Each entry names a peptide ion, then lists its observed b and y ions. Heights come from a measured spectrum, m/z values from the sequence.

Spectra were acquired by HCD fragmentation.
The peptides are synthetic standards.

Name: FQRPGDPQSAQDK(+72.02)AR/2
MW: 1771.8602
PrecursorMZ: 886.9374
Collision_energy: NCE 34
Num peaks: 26
175.119 67 y1
246.156 8 y2
276.134 44 b2
432.235 103 b3
446.272 179 y3
536.773 7 y9++
561.299 12 y4
586.310 5 b5
671.323 27 y12++
689.358 8 y5
701.337 939 b6
749.374 13 y13++
760.395 12 y6
764.363 7 b13++
847.427 20 y7
926.448 12 b8
1013.480 6 b9
1072.538 999 y9
1084.517 11 b10
1187.565 7 y10
1212.576 16 b11
1244.587 11 y11
1327.603 111 b12
1341.639 128 y12
1527.719 5 b13
1598.756 13 b14

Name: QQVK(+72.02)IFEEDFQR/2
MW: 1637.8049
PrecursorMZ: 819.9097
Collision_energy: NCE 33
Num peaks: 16
175.119 802 y1
257.124 172 b2
303.178 50 y2
356.193 225 b3
412.183 26 y6++
450.246 365 y3
556.309 30 b4
565.273 137 y4
694.315 202 y5
823.358 289 y6
945.504 68 b7
970.427 999 y7
1083.510 706 y8
1189.573 49 b9
1283.627 523 y9
1382.695 384 y10

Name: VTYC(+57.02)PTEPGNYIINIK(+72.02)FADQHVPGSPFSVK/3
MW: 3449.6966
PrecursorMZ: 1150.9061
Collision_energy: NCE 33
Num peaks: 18
147.113 69 y1
201.123 95 b2
333.213 36 y3
364.187 24 b3
577.334 202 y5
721.388 35 y7
818.441 999 y8
917.509 96 y9
1028.547 50 y18++
1054.568 77 y10
1182.627 37 y11
1297.654 45 y12
1300.679 112 y23++
1368.691 72 y13
1515.759 85 y14
1544.266 85 y27++
1715.875 94 y15
1943.002 42 y17

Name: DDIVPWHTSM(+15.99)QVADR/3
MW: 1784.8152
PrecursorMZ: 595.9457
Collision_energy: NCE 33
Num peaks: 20
175.119 427 y1
181.095 12 y3++
231.061 537 b2
290.146 50 y2
344.145 869 b3
361.183 172 y3
443.214 59 b4
460.251 89 y4
530.746 760 y9++
588.310 88 y5
623.785 252 y10++
663.793 176 b11++
672.312 999 y11++
721.846 295 y12++
735.345 64 y6
822.377 328 y7
923.425 621 y8
1060.484 441 y9
1246.563 94 y10
1343.616 23 y11

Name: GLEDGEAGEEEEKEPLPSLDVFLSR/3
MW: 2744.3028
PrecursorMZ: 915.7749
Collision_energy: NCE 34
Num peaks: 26
171.113 655 b2
175.119 143 y1
262.151 23 y2
300.155 47 b3
375.235 32 y3
415.182 42 b4
472.204 24 b5
517.287 163 y9++
522.303 125 y4
601.246 28 b6
621.372 288 y5
672.284 33 b7
736.399 171 y6
849.483 138 y7
936.515 237 y8
1033.568 999 y9
1037.521 81 y18++
1112.511 36 b21++
1146.652 42 y10
1166.071 111 y21++
1223.585 64 y22++
1243.704 755 y11
1372.747 125 y12
1500.842 60 y13
1502.613 54 b14
1712.750 40 b16

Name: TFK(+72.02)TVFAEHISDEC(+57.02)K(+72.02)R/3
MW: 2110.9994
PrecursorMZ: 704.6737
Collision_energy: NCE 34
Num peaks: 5
175.119 657 y1
249.123 563 b2
375.235 169 y2
449.239 999 b3
550.287 122 b4